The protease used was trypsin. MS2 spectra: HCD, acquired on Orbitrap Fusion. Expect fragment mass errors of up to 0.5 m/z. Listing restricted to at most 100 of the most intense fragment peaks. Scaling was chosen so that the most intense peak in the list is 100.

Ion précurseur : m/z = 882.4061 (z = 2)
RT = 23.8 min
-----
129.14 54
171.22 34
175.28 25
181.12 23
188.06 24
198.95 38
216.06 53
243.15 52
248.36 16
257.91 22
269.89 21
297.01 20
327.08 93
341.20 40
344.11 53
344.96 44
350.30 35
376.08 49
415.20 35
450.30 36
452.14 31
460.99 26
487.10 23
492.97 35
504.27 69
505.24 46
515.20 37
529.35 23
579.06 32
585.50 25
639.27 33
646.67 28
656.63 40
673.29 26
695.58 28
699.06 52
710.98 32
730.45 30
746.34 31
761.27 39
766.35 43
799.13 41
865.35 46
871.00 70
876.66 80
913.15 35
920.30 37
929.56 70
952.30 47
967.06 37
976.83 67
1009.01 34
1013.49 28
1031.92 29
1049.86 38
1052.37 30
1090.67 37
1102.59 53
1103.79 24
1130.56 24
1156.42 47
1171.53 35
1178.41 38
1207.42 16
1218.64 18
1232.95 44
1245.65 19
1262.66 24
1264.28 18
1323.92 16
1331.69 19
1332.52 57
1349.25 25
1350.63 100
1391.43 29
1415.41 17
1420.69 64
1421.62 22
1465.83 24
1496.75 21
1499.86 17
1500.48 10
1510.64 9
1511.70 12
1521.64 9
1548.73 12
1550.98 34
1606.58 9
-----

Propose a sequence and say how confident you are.
#1 TNQASGDGLDSTLKQDN (high, 99%)

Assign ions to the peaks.
376.08 = y(3) | 504.27 = y(4) | 920.30 = y(8) | 460.99 = y(8)^2+ | 1090.67 = y(10) | 1262.66 = y(12) | 1420.69 = y(14) | 710.98 = y(14)^2+ | 1548.73 = y(15) | 216.06 = b(2) | 344.11 = b(3) | 415.20 = b(4) | 487.10 = y(4)-17 | 327.08 = b(3)-17 | 188.06 = a(2) | 1421.62 = y(14) M+1

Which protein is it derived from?
Steroid receptor RNA activator 1 (LOC108710855, A0A8J1MKL8), residues 411 to 427 (shared; other genes: 1).

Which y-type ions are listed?
y3, y4, y8, y10, y12, y14 and y15.

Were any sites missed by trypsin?
The peptide has 1, after K14.